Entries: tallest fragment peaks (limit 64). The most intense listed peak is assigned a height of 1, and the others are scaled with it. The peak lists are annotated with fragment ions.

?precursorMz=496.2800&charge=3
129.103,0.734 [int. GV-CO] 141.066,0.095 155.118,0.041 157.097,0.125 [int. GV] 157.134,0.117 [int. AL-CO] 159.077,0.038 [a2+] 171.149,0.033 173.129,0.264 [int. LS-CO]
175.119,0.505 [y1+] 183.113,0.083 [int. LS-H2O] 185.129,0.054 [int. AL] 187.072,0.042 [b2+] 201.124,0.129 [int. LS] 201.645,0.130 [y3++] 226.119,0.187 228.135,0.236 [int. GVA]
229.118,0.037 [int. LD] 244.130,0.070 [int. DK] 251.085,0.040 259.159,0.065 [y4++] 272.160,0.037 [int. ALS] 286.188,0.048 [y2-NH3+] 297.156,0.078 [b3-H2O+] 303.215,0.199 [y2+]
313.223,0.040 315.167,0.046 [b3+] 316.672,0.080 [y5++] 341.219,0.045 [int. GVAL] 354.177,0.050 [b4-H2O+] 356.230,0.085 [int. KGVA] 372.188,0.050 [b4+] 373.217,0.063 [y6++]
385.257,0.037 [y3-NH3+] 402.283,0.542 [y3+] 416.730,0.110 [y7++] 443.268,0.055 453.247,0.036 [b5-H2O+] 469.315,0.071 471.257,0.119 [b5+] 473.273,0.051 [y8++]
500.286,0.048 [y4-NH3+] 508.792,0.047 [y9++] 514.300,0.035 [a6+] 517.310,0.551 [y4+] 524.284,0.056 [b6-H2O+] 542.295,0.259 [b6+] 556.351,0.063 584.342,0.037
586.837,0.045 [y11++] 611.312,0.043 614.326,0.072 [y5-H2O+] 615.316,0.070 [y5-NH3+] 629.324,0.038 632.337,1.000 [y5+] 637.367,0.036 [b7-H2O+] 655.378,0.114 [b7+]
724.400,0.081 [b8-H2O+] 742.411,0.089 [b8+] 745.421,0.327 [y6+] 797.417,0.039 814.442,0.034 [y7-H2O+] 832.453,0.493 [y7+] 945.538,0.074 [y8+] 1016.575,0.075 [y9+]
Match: ADKGVALSLDDVKR 99%
Modifications: none; Share of listed intensity explained: 91%; Backbone bonds with an ion: 12 of 13; Source protein: Acid-sensing ion channel 1 (ASIC1, P78348); Protein positions: 480-493; Protein's organism: Homo sapiens

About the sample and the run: The sample under study is from Homo sapiens. MS2 fragmentation method: HCD.